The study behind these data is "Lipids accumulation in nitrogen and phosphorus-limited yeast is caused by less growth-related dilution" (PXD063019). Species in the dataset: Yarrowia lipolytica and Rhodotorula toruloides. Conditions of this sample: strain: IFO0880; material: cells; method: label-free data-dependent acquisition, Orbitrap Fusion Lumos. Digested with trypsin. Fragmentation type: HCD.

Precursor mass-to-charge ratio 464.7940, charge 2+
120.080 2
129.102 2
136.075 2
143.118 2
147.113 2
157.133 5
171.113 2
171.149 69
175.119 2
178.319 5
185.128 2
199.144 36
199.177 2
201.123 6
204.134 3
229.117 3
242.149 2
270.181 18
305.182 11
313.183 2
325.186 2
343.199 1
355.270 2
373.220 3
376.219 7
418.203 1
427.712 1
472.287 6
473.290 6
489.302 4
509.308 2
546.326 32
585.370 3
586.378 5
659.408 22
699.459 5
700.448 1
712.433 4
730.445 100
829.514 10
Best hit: VVAIGLATGK (99%)
Modified residues: none | Calculated mass: 927.5753 Da | Share of listed intensity explained: 85% | Bond coverage: 9 of 9 | Measured neutral mass: 927.573 Da | Order not shown by the fragments: none
Annotation: [(129.102, "y_1-H2O+"), (143.118, "int. VA-CO"), (147.113, "y_1+"), (157.133, "int. AI-CO"), (171.113, "int. VA"), (171.149, "a_2+"), (185.128, "int. AI"), (199.144, "b_2+"), (204.134, "y_2+"), (242.149, "int. AIG"), (270.181, "b_3+"), (305.182, "y_3+"), (343.199, "int. GLAT"), (376.219, "y_4+"), (489.302, "y_5+"), (546.326, "y_6+"), (659.408, "y_7+"), (712.433, "y_8-H2O+"), (730.445, "y_8+"), (829.514, "y_9+")]